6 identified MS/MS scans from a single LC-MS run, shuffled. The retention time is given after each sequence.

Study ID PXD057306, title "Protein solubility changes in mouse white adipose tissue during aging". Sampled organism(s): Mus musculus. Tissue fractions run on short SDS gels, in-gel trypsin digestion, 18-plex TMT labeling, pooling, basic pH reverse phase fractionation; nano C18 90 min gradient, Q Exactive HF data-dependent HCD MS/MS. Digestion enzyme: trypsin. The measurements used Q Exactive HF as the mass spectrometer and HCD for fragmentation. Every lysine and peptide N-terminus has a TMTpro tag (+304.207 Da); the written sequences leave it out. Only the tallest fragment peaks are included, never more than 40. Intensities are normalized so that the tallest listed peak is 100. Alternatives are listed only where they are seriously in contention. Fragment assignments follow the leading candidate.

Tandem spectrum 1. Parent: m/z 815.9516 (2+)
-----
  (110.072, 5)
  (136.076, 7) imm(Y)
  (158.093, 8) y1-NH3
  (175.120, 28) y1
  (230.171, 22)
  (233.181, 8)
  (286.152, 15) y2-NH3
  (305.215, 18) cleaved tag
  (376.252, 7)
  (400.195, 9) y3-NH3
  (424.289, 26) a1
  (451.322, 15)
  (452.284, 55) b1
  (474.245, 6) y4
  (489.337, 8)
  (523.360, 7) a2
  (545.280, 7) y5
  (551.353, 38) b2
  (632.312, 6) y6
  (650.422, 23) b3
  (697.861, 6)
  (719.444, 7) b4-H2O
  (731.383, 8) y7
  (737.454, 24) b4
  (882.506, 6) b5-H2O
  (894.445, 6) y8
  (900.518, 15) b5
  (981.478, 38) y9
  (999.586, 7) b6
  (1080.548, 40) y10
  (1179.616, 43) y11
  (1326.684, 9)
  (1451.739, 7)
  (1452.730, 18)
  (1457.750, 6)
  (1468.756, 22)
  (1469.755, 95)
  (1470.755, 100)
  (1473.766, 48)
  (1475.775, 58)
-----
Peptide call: FVVSYVSAGNQR - very high
Eluted at 41.9 min

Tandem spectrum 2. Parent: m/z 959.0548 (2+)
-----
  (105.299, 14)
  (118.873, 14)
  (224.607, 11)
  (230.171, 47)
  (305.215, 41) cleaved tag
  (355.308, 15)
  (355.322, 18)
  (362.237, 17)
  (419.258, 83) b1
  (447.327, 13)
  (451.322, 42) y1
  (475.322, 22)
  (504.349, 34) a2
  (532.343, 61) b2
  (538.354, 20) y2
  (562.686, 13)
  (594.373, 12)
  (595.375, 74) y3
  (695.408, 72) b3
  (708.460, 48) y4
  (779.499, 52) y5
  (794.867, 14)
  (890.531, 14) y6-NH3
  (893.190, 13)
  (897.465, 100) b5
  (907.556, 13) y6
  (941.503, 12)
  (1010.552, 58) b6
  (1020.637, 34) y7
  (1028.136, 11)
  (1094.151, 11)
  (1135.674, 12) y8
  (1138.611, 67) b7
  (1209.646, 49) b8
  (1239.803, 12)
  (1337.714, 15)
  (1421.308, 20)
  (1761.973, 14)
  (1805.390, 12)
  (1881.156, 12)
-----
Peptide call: NLYSDLQALGSK - very high
Eluted at 66.9 min

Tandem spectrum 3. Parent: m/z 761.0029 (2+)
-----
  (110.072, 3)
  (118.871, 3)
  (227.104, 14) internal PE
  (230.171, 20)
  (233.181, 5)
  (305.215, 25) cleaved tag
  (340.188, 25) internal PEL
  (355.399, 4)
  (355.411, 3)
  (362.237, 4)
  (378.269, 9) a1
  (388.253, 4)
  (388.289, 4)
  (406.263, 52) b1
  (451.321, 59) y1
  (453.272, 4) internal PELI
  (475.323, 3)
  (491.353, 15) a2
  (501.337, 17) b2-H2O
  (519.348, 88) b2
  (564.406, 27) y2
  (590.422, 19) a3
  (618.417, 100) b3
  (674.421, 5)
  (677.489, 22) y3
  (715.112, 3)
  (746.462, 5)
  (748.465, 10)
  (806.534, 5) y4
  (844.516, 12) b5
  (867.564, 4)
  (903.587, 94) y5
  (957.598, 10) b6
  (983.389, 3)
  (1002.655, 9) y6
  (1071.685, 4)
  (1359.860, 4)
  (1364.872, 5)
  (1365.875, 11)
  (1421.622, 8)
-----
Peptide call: TLVPELIK - very high
Eluted at 61.1 min

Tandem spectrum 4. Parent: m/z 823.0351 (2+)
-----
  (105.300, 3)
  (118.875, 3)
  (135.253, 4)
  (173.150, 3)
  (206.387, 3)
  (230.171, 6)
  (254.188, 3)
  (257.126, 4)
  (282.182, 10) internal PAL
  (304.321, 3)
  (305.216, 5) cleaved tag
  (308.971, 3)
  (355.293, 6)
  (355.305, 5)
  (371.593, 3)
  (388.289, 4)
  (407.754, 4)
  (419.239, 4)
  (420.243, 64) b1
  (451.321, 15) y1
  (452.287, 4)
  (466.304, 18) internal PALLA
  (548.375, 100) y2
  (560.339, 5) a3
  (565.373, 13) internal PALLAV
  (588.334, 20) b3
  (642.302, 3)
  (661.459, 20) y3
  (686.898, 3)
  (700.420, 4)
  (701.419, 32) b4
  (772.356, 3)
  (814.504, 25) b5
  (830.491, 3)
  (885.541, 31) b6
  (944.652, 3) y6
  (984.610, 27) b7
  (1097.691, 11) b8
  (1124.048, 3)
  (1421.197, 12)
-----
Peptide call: DPALLAVIPK - very high
Eluted at 68.4 min

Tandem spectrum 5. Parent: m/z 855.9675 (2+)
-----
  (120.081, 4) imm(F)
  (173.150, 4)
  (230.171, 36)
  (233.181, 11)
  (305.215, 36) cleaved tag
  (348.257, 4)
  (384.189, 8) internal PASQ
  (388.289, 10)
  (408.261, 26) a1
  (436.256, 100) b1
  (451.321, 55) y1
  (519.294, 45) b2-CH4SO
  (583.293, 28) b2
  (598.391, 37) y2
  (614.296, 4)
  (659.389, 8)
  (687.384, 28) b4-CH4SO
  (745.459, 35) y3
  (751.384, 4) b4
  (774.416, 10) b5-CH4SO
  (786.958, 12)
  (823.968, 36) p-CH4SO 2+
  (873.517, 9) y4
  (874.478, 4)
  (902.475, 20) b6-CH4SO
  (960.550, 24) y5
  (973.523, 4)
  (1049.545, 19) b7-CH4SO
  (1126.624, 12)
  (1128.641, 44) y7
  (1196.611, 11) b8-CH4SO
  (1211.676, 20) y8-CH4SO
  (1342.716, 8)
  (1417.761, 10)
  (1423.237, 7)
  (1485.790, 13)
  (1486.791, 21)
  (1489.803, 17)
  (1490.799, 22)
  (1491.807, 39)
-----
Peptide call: MM(ox)PASQFFK - very high
Eluted at 48.4 min

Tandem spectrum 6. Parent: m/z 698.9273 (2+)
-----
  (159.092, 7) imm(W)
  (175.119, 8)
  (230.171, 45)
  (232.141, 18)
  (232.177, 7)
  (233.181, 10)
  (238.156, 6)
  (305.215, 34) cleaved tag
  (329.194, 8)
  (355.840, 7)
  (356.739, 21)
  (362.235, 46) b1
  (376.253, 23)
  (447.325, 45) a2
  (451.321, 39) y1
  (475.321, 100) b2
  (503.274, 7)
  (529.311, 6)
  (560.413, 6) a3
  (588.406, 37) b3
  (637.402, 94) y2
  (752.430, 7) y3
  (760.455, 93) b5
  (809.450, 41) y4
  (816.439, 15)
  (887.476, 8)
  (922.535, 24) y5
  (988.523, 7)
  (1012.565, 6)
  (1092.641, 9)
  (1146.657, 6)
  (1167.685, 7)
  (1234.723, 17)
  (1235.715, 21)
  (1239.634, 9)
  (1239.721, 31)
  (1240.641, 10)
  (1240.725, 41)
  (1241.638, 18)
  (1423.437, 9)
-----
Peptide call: GIIGDWK - very high
Eluted at 50.4 min